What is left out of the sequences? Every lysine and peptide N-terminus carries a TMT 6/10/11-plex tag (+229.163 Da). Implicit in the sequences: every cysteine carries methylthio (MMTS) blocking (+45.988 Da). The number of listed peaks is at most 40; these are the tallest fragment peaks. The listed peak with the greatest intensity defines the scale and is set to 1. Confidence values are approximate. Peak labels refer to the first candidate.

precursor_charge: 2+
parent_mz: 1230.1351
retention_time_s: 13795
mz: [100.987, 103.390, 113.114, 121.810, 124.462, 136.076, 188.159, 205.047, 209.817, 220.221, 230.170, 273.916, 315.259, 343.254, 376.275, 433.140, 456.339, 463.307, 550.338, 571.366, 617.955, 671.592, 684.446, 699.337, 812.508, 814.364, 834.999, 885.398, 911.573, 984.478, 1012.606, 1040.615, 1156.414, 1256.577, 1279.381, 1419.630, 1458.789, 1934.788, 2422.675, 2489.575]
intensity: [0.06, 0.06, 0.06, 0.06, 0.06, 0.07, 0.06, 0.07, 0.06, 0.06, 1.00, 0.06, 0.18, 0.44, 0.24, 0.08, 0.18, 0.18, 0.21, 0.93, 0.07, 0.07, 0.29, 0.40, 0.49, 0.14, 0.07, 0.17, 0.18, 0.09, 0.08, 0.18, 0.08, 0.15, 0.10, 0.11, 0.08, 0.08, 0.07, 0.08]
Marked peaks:
mz,ion
376.275,y1 +K
463.307,y2 +S
550.338,y3 +S
699.337,y4 +C
814.364,y5 +D
885.398,y6 +A
984.478,y7 +V
1256.577,y10 +GNT
1419.630,y11 +Y
343.254,b1 +L
456.339,b2 +L
571.366,b3 +D
684.446,b4 +L
812.508,b5 +Q
911.573,b6 +V
1040.615,b7 +E
315.259,a1
136.076,imm. Y
230.170,cleaved tag
Suggested sequence: LLDLQVEYGNTVADCSSK (99%)
PTMs: only the fixed ones | Chemical formula: C100[13C]8H177N23[15N]2O35S2 | Calculated mass: 2458.2489 Da | Error: +2.7 ppm | Explained intensity: 79% | Observed mass: 2458.256 Da | Order not shown by the fragments: G9-T11

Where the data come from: organism=Oryctolagus cuniculus. Digestion: trypsin. Instrument: Q Exactive; fragmentation: HCD.